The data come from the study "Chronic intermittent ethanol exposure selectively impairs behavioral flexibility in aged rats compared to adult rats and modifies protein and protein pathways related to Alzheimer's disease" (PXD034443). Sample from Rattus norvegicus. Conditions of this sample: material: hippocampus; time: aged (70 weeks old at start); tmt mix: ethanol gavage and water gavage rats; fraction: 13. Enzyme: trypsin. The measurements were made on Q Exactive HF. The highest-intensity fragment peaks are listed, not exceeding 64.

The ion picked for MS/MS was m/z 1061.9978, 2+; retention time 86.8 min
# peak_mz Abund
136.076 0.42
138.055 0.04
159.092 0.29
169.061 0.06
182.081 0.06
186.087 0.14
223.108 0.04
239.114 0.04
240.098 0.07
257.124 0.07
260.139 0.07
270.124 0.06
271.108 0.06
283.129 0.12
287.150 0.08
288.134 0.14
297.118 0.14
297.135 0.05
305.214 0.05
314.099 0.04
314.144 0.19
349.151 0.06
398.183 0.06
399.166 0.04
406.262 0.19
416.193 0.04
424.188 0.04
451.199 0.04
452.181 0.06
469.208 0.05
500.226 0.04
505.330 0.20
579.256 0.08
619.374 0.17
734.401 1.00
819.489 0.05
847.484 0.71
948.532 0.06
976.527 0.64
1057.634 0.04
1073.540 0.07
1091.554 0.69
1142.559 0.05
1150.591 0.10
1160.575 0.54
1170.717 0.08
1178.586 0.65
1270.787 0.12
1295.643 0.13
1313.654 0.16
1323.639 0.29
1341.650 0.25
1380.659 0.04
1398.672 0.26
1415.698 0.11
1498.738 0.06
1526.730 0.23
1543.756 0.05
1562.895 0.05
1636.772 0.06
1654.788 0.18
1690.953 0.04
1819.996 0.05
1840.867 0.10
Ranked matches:
1) [+304.2071]-TVNDLEDSYGQQWTY | near certain, 99%
Modified residues: a TMTpro tag on the N-terminus; Formula: C88[13C]7H136N20[15N]2O33; Monoisotopic mass: 2121.9816 Da; Error: -0.2 ppm
Fragment annotation: 136.08 Imm-Y, 159.09 Imm-W, 182.08 y1, 186.09 int. GQ, 257.12 int. QQ, 260.14 int. WT-CO, 270.12 int. WT-H2O, 283.13 y2, 288.13 int. WT, 305.21 cleaved tag, 314.14 int. GQQ, 349.15 int. YGQ, 398.18 int. QWT-H2O, 406.26 b1, 416.19 int. QWT, 451.20 y3-H2O, 469.21 y3, 500.23 int. GQQW, 505.33 b2, 579.26 y4-H2O, 619.37 b3, 734.40 b4, 819.49 a5, 847.48 b5, 948.53 a6, 976.53 b6, 1073.54 b7-H2O, 1091.55 b7, 1150.59 a8, 1160.58 b8-H2O, 1178.59 b8, 1313.65 a9, 1323.64 b9-H2O, 1341.65 b9, 1380.66 b10-H2O, 1398.67 b10, 1498.74 a11, 1526.73 b11, 1636.77 b12-H2O, 1654.79 b12, 1840.87 b13